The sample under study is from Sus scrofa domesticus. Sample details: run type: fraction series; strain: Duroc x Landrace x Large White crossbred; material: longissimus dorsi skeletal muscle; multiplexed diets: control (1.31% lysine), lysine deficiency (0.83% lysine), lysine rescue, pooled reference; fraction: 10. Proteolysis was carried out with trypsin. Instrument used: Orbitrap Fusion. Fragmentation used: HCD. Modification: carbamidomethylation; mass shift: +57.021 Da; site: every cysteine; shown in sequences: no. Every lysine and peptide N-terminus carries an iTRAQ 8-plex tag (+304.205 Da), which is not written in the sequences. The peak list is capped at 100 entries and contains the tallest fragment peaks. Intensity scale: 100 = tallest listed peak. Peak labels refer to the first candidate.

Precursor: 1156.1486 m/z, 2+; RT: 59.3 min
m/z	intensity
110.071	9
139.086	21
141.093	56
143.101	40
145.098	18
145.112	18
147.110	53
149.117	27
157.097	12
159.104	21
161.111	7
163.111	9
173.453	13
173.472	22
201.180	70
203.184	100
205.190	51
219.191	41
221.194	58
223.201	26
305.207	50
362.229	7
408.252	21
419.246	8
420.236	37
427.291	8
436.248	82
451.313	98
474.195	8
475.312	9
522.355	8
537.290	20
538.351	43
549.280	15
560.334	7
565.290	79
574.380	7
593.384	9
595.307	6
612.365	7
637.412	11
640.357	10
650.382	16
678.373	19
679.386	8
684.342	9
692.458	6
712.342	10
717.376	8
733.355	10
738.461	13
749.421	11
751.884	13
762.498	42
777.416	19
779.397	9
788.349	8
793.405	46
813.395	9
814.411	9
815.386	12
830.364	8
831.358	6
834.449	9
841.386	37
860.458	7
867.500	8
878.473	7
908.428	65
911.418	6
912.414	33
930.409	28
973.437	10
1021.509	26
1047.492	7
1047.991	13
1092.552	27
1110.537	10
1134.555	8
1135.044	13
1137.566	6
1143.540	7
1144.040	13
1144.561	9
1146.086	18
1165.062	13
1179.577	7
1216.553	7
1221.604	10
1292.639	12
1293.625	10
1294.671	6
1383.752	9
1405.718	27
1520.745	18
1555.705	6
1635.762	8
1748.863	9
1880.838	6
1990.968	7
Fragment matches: imm H = 110.071, y1 = 451.313, y2 = 522.355, y3 = 593.384, b8 2+ = 595.307, a3 = 612.365, b3 = 640.357, y4 = 692.458, b10 2+ = 717.376, a4 = 749.421, b11-H2O 2+ = 751.884, b4 = 777.416, b5-H2O = 860.458, b5 = 878.473, b11 = 1520.745
What it could be: {"TSFHTPVDMLSVVAAK": "90%"}
Intensity explained: 12% | Bond coverage: 10 of 15 | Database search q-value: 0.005 | Residues the ladder does not order: T1-F3, P6-D8, M9-L10